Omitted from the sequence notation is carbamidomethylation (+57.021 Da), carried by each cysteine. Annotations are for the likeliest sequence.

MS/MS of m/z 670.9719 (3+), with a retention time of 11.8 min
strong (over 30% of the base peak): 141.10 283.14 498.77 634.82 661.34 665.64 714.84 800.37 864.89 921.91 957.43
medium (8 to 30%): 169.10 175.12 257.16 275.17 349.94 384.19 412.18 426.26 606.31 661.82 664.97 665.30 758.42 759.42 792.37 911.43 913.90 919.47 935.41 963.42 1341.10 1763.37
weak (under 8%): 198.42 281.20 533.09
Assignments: y1 (175.12); y9++ (498.77); y12++ (606.31); y13++ (634.82); y14++ (714.84); y16++ (800.37); y17++ (864.89); y18++ (921.91); y19++ (957.43); b2 (169.10); b3 (283.14); b4 (412.18); y3-NH3 (384.19); a2 (141.10); p-H2O+++ (664.97); p-NH3+++ (665.30); p-NH3+++ 13C (665.64)
Candidate: PANEGNCGGSAPSTPGRPER, 90%
Elemental formula: C79H127N29O31S
Theoretical neutral mass: 2009.8973 Da
Mass error: -1.7 ppm
Explained intensity: 73%
Organism: Homo sapiens
Neutral mass: 2009.894 Da

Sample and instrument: Sample source (organism): Homo sapiens. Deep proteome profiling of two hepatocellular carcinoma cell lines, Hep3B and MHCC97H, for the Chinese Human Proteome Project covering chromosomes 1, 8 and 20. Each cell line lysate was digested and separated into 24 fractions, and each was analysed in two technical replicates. Experimental condition: run type: fraction series; strain: Hep3B; material: cells; health: hepatocellular carcinoma; method: Q Exactive, data-dependent LC-MS/MS; fraction: fraction 18. Which fragmentation method? HCD.